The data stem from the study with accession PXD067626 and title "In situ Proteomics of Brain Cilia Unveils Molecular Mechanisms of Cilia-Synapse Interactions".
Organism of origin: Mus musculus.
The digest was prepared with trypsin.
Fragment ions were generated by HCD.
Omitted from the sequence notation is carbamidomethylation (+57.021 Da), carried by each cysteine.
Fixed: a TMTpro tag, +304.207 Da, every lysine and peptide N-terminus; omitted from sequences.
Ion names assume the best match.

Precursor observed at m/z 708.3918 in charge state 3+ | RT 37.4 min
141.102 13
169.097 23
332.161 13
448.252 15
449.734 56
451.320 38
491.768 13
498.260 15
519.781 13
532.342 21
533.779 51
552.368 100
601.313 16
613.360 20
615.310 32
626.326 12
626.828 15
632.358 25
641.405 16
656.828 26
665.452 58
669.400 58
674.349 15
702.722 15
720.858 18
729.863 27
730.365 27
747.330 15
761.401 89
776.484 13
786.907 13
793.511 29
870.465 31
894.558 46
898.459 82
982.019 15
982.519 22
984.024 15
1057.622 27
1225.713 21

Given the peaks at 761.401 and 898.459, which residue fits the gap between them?
The gap comes to 137.058. The residue that fits is histidine (H), residue mass 137.059.

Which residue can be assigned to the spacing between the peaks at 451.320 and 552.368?
Observed difference: 101.048. Matching residue: threonine (T). Residue mass: 101.048.

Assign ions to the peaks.
y1 +K 451.320
y2 +T 552.368
y3 +I 665.452
y4 +Q 793.511
y5 +T 894.558
y6 +Y 1057.622
y8 +PA 1225.713
y8^2 613.360
b3 +PTE 632.358
b4 +E 761.401
b5 +H 898.459
b5^2 449.734
b6^2 +P 498.260
b7^2 +A 533.779
b8^2 +Y 615.310
b10^2 +TQ 729.863
y4-NH3 776.484
b9-H2O^2 656.828
b10-H2O^2 720.858
a5 870.465
p-NH3^3 702.722
internal PA-CO 141.102
internal PA 169.097
internal PAY 332.161
internal PAYTQI 674.349
b10^2 13C 730.365

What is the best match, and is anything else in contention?
PTEEHPAYTQITK
Match confidence: near certain, 99%

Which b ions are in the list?
b3, b4, b5, b6, b7, b8 and b10.